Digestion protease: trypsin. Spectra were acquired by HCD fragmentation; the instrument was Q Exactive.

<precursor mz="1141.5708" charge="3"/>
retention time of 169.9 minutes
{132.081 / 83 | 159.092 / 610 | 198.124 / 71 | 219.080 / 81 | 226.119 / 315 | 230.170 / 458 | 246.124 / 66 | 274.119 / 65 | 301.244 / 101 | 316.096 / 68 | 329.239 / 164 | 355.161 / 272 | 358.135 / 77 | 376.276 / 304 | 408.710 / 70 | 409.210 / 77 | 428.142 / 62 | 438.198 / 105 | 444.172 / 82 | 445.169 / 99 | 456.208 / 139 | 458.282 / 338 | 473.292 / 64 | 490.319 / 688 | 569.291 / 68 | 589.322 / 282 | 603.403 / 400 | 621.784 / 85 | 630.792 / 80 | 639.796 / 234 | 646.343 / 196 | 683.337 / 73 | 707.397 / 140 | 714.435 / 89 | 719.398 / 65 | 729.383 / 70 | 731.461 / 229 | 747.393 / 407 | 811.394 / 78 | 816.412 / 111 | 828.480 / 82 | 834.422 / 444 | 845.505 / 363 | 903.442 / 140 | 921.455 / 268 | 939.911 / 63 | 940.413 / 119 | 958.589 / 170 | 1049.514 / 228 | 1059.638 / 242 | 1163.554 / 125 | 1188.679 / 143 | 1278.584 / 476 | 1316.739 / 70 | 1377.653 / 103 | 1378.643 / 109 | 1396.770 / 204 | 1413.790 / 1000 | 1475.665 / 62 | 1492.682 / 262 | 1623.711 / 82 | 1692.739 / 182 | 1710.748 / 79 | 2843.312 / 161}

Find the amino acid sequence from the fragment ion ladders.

A neutral mass of 3421.691 Da follows from the precursor at m/z 1141.5708 with charge 3+.

y ladder (C-terminus first), start = water + proton (19.018):
y1 376.276: +357.258 = K(+229.16)
y2 490.319: +114.043 = N
y3 603.403: +113.084 = L/I
y4 731.461: +128.058 = Q
y5 845.505: +114.044 = N
y6 958.589: +113.084 = L/I
y7 1059.638: +101.049 = T
y8 1188.679: +129.041 = E
y9 1316.739: +128.060 = Q
y10 1413.790: +97.051 = P
From the last y ion to the intact peptide (MH+): 2008.91 = a gap, not read here

Stepping through the b ions from the N-terminus, beginning from a proton (1.007):
b1 329.239: +328.232 = V with the terminal +229.16
b2 458.282: +129.043 = E
b3 589.322: +131.040 = M
b4 646.343: +57.021 = G
b5 747.393: +101.050 = T
b6 834.422: +87.029 = S
b7 921.455: +87.033 = S
b8 1049.514: +128.059 = Q
b9 1163.554: +114.040 = N
b10 1278.584: +115.030 = D
b11 1377.653: +99.069 = V
b12 1492.682: +115.029 = D
b13 1623.711: +131.029 = M
b14 1710.748: +87.037 = S

The complement of y 1413.790 lies 299.17 from b 1710.748: possibly L/I + W

Partial sequence: [TMT6plex]-VEMGTSSQNDVDMS(299.17 Da)PQETLNQLNK[TMT6plex]. L = Leu or Ile.

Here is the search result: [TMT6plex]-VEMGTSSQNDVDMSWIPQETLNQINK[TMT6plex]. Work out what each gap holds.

299.17 = WI (calculated 299.163)
Total: 3421.690 Da calculated, 3421.691 Da from the precursor.

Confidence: confident, 99%
Peak labels:
imm W 159.09
int. PQ-CO 198.12
int. MS 219.08
int. PQ 226.12
tag ion 230.17
int. SW-CO 246.12
int. SW 274.12
a(1) 301.24
b(1) 329.24
int. PQE 355.16
int. QND 358.14
y(1) 376.28
int. NDVD 444.17
int. SQND 445.17
int. PQET 456.21
b(2) 458.28
y(2)-NH3 473.29
y(2) 490.32
int. PQETL 569.29
b(3) 589.32
y(3) 603.40
b(4) 646.34
int. PQETLN 683.34
y(10)++ 707.40
y(4)-NH3 714.44
a(5) 719.40
b(5)-H2O 729.38
y(4) 731.46
b(5) 747.39
b(6)-H2O 816.41
y(5)-NH3 828.48
b(6) 834.42
y(5) 845.51
b(7)-H2O 903.44
b(7) 921.46
y(6) 958.59
b(8) 1049.51
y(7) 1059.64
b(9) 1163.55
y(8) 1188.68
b(10) 1278.58
y(9) 1316.74
b(11) 1377.65
y(10)-NH3 1396.77
y(10) 1413.79
b(12)-NH3 1475.67
b(12) 1492.68
b(13) 1623.71
b(14)-H2O 1692.74
b(14) 1710.75